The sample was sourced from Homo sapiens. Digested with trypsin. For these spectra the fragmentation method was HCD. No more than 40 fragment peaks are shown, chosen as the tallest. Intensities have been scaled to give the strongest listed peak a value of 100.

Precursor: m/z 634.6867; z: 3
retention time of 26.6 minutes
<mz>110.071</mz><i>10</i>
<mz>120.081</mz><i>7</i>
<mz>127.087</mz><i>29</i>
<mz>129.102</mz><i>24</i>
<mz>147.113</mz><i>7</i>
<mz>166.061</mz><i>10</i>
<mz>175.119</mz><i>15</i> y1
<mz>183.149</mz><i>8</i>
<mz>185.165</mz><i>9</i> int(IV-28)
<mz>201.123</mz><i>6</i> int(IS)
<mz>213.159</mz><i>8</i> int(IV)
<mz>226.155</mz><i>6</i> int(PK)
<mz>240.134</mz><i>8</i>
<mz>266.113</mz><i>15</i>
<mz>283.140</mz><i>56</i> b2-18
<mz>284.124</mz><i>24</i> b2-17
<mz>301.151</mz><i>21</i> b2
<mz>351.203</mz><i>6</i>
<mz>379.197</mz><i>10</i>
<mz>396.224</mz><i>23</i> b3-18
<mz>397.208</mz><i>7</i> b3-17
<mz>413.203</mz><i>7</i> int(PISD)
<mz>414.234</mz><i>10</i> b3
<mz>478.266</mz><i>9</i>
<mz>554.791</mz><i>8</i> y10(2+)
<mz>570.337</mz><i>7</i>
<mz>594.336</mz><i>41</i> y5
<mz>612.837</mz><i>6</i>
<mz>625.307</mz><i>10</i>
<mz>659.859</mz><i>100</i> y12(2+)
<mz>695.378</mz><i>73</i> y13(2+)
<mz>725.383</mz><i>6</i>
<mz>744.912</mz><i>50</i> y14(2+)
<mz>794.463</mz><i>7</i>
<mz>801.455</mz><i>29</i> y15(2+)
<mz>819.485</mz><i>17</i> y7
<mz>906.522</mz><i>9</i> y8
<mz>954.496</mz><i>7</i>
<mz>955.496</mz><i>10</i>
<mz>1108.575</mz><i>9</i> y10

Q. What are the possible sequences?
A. (+43.01)-EKIVAPISDSPKPPPQR (99%)

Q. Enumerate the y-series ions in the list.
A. y1, y5, y7, y8, y10, y12, y13, y14 and y15.